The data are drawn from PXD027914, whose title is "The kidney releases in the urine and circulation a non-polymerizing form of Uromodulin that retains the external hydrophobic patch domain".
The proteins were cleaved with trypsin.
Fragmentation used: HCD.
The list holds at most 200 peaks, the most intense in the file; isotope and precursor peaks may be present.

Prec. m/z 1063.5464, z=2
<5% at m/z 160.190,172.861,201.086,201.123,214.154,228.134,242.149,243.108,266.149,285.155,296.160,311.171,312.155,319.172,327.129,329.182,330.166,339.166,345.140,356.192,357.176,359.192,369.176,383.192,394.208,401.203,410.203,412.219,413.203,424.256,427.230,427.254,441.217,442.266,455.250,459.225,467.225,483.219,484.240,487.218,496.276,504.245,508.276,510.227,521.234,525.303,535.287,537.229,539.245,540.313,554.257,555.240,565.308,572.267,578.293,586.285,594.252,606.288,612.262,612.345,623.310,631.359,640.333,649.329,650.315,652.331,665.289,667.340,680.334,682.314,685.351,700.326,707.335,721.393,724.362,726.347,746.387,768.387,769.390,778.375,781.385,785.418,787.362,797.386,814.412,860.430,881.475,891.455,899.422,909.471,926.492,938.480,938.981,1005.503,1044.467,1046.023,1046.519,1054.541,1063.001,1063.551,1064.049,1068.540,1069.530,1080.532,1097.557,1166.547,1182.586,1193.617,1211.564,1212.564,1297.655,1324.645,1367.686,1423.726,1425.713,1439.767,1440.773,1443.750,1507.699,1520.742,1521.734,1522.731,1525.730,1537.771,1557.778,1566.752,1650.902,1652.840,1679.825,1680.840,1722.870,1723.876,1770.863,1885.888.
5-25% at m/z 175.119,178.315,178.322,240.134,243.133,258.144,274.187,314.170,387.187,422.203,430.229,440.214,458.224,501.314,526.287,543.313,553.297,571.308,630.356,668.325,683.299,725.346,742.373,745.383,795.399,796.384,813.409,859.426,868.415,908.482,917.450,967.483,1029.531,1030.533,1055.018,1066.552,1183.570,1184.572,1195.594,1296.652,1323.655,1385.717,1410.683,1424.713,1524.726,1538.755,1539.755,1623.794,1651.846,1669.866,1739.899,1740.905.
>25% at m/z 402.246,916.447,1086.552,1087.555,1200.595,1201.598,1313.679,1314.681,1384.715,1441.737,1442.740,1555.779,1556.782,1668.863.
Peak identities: 175.119: y1, 274.187: y2, 402.246: y3, 501.314: y4, 630.356: y5, 745.383: y6, 859.426: y7, 916.447: y8, 1029.531: y9, 1086.552: y10, 1200.595: y11, 1313.679: y12, 1384.715: y13, 1441.737: y14, 1555.779: y15, 1668.863: y16, 1739.899: y17, 258.144: b3, 387.187: b4, 458.224: b5, 571.308: b6, 685.351: b7, 742.373: b8, 813.409: b9, 926.492: b10, 1097.557: b12, 612.345: y5-H2O, 899.422: y8-NH3, 1068.540: y10-H2O, 1069.530: y10-NH3, 1182.586: y11-H2O, 1183.570: y11-NH3, 1296.652: y12-NH3, 1367.686: y13-NH3, 1423.726: y14-H2O, 1424.713: y14-NH3, 1537.771: y15-H2O, 1538.755: y15-NH3, 1651.846: y16-NH3, 1722.870: y17-NH3, 240.134: b3-H2O, 369.176: b4-H2O, 440.214: b5-H2O, 553.297: b6-H2O, 667.340: b7-H2O, 668.325: b7-NH3, 724.362: b8-H2O, 725.346: b8-NH3, 795.399: b9-H2O, 796.384: b9-NH3, 908.482: b10-H2O, 909.471: b10-NH3, 1080.532: b12-NH3, 1193.617: b13-NH3, 359.192: a4, 430.229: a5, 543.313: a6, 785.418: a9, 1054.541: precursor-H2O 2+, 1063.551: precursor 2+, 201.086: internal EA, 201.123: internal SL, 228.134: internal LN, 242.149: internal GAL, 243.108: internal NGA, 243.133: internal LE, 285.155: internal LNG, 296.160: internal LEA-H2O, 312.155: internal SLE-H2O, 314.170: internal LEA, 330.166: internal SLE, 339.166: internal EVQ-H2O, 356.192: internal ALNG, 357.176: internal EVQ, 401.203: internal SLEA, 427.254: internal LEAL, 441.217: b5-H2O M+1, 459.225: b5 M+1, 631.359: y5 M+1, 726.347: b8-NH3 M+1, 746.387: y6 M+1, 797.386: b9-NH3 M+1, 814.412: b9 M+1, 860.430: y7 M+1, 917.450: y8 M+1, 1030.533: y9 M+1, 1064.049: precursor 2+ M+1, 1087.555: y10 M+1, 1184.572: y11-NH3 M+1, 1201.598: y11 M+1, 1297.655: y12-NH3 M+1, 1314.681: y12 M+1, 1385.717: y13 M+1, 1425.713: y14-NH3 M+1, 1442.740: y14 M+1, 1443.750: y14 M+2, 1539.755: y15-NH3 M+1, 1556.782: y15 M+1, 1557.778: y15 M+2, 1652.840: y16-NH3 M+1, 1669.866: y16 M+1, 1723.876: y17-NH3 M+1, 1740.905: y17 M+1
Possible peptides: {"GSLEALNGALNGLGNDEVQVR": "confident, 99%"}
Formula: C88H148N28O33; Bonds covered: 18 of 20